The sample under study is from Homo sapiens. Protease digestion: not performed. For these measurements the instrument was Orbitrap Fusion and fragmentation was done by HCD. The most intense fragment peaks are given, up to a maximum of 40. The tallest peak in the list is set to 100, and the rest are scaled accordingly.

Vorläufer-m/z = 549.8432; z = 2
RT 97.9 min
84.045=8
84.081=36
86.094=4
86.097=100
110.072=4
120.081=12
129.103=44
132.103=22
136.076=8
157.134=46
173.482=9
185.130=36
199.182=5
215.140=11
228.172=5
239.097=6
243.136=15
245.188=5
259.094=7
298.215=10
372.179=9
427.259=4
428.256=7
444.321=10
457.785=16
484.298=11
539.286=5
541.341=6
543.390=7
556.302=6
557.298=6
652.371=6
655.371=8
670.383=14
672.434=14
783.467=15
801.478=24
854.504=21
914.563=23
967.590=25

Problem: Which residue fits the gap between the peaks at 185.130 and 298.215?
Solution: Difference 113.085, in line with leucine or isoleucine (L/I) (residue mass 113.084).

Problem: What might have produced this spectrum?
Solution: ALLEEVKALL
How sure: confident, 99%

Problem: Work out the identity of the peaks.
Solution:
  86.10 imm. L/I
  157.13 a2
  84.08 imm. K-NH3
  185.13 b2
  967.59 b9
  801.48 y7
  914.56 y8
  132.10 y1
  854.50 b8
  457.79 y8 2+
  783.47 b7
  243.14 int LE
  672.43 y6
  484.30 b9 2+
  215.14 int LE-CO
  444.32 y4
  298.22 b3
  372.18 int LEE
  84.05 imm. E-H2O
  655.37 b6
  543.39 y5
  259.09 int EE
  428.26 int EVKA
  556.30 b5
  228.17 int VK
  245.19 y2
  427.26 b4

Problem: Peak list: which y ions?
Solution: y1, y2, y4, y5, y6, y7 and y8.

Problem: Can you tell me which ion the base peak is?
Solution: The ion at m/z 86.097 is imm. L/I, corresponding to the immonium ion of leucine or isoleucine.

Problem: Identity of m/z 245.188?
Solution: m/z 245.188 is due to y2, that is, the last 2 residues (LL), charge 1+.

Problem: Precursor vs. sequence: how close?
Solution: Computed m/z 549.8421, giving +2.0 ppm error.